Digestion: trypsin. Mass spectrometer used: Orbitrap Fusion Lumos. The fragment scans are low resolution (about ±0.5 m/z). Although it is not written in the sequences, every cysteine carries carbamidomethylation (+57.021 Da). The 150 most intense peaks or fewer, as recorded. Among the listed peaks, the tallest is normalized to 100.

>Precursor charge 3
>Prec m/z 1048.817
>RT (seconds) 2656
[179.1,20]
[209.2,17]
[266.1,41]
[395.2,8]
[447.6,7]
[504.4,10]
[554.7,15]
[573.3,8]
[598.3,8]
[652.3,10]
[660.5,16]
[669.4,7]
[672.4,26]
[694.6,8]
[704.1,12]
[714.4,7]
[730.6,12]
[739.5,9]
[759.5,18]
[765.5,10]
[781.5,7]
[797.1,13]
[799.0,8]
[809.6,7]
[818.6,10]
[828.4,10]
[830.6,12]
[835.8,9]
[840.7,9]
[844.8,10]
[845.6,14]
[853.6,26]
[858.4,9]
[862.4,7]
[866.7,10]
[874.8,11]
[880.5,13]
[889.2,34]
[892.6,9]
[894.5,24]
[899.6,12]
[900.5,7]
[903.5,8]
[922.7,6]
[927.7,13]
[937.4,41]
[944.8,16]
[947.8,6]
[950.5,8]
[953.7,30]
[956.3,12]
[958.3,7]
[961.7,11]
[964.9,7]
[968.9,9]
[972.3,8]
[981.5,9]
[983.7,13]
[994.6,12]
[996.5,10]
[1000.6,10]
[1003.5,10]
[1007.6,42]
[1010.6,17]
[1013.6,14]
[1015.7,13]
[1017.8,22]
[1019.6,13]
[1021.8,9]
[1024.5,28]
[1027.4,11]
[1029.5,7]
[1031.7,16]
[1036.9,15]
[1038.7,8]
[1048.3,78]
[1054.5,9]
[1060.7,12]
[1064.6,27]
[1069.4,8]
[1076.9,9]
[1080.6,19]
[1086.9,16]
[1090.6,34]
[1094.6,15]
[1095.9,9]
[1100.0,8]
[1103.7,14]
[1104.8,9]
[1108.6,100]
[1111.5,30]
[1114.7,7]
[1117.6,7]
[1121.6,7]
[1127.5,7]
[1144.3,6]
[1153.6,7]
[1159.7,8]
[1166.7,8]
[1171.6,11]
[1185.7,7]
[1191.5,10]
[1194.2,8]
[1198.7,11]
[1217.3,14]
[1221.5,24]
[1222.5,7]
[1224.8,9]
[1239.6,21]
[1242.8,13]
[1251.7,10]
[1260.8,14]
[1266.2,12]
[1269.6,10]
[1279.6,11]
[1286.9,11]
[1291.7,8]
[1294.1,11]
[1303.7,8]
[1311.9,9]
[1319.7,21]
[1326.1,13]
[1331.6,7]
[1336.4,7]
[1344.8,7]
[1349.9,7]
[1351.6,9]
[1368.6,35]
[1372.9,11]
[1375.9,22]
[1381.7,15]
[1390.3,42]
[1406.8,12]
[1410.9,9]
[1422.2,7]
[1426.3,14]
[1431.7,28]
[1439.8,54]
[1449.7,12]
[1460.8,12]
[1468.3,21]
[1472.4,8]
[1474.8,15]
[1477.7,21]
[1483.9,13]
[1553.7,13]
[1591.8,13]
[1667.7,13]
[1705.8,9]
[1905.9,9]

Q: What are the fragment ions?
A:
- y(1) +C, 179.1
- y(2) +S, 266.1
- y(8), 937.4
- y(9) +S, 1024.5
- y(10) +S, 1111.5
- y(11) +Q, 1239.6
- y(12) +E, 1368.6
- y(13) +A, 1439.8
- y(14) +N, 1553.7
- y(15) +N, 1667.7
- y(20)++, 1069.4
- y(25)++, 1375.9
- b(2) +AH, 209.2
- b(4) +AD, 395.2
- b(6) +TR, 652.3
- b(7) +I, 765.5
- b(8) +E, 894.5
- b(9) +L, 1007.6
- b(9)++, 504.4
- b(10) +T, 1108.6
- b(12) +PN, 1319.7
- b(12)++, 660.5
- b(13) +S, 1406.8
- b(13)++, 704.1
- b(14) +A, 1477.7
- b(14)++, 739.5
- b(15) +N, 1591.8
- b(16) +N, 1705.8
- b(16)++, 853.6
- b(17)++ +A, 889.2
- b(18) +E, 1905.9
- b(18)++, 953.7
- b(19)++ +Q, 1017.8
- b(23)++, 1217.3
- b(24)++ +S, 1260.8
- b(25)++ +M, 1326.1
- b(28)++ +EVS, 1483.9
- y(11)-H2O, 1221.5
- y(12)-NH3, 1351.6
- b(10)-H2O, 1090.6
- b(24)-H2O++, 1251.7
- a(10), 1080.6
- a(12), 1291.7
- y(11)-H2O isotope, 1222.5

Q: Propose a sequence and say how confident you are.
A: AHADTRIELTPNSANNAEQSSPKSMEVSC (confidence 99%)

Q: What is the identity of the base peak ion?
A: The identity of the m/z 1108.6 peak is b(10): the first 10 residues (AHADTRIELT), charge 1+.

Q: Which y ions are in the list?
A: y1, y2, y8, y9, y10, y11, y12, y13, y14, y15, y20 and y25.

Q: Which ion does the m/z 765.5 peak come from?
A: m/z 765.5 is assigned as b(7), that is, the first 7 residues (AHADTRI), charge 1+.